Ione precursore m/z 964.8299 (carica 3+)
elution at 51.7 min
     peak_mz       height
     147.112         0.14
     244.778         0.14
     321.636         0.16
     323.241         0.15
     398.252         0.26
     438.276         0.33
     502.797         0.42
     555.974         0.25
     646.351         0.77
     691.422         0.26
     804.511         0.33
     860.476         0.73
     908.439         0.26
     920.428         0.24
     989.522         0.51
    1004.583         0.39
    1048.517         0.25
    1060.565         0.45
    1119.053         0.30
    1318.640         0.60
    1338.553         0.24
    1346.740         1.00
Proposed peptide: QRIPPVLAELNDPMEEAETIANASGVK
Assignment confidence: high, 90%
Other candidates: -
Modifications: none | Formula: C124H206N34O43S | Calculated mass: 2891.4699 Da | Mass error: -0.7 ppm | Neutral mass: 2891.468 Da
Matched peaks: 147.112 is y1, 398.252 is b3, 438.276 is b8++, 502.797 is b9++, 646.351 is y7, 691.422 is b6, 804.511 is b7, 860.476 is y9, 908.439 is b16-NH3++, 989.522 is y10, 1004.583 is b9, 1060.565 is y11, 1318.640 is y13, 1346.740 is b12

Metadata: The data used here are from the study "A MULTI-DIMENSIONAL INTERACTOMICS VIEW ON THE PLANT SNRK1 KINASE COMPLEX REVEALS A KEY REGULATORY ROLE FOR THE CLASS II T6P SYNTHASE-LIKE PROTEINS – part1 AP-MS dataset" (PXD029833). Biological source: Arabidopsis thaliana. The peptides result from digestion with trypsin.